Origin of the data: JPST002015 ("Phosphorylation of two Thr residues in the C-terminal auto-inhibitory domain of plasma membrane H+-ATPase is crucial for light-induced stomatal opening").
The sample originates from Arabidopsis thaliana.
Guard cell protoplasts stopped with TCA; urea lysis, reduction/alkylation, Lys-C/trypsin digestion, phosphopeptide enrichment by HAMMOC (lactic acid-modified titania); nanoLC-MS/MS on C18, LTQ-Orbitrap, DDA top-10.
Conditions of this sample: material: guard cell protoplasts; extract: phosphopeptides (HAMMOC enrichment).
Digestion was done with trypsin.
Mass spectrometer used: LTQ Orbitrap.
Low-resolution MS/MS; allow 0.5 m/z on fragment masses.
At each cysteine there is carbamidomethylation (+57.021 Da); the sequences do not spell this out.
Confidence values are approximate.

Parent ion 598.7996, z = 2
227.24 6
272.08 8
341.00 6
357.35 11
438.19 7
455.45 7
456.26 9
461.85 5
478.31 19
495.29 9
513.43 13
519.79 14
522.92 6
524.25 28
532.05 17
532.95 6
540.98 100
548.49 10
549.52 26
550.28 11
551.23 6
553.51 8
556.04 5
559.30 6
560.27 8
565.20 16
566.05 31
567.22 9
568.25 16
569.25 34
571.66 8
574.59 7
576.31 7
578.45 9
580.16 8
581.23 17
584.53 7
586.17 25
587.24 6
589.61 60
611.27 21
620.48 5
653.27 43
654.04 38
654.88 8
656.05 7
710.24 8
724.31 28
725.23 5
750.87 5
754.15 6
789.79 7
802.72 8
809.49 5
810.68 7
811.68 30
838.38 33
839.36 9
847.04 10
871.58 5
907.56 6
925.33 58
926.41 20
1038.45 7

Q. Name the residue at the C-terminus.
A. Lysine [K].

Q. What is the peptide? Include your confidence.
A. TGLSNLSS[Phospho]PLK
Match confidence: probable

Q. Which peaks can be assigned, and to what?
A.
* 589.61 = precursor-H2O^2
* 925.33 = y8
* 569.25 = b6-NH3
* 838.38 = y7
* 724.31 = y6
* 524.25 = y4
* 586.17 = b6
* 611.27 = y5
* 926.41 = y8 isotope
* 568.25 = b6-H2O
* 519.79 = y9^2
* 357.35 = y3
* 548.49 = y10^2
* 456.26 = b5-NH3
* 272.08 = b3
* 1038.45 = y9
* 587.24 = b6 isotope
* 725.23 = y6 isotope

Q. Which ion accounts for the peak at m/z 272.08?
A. mz=272.08; ion=b3; description=the first 3 residues (TGL), charge 1+

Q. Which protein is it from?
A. Probable serine/threonine protein phosphatase 2A regulatory subunit B''delta (B''DELTA, Q9SLI8), residues 105 to 115 (shared; other genes: 1).

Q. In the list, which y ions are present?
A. y3, y4, y5, y6, y7, y8, y9 and y10.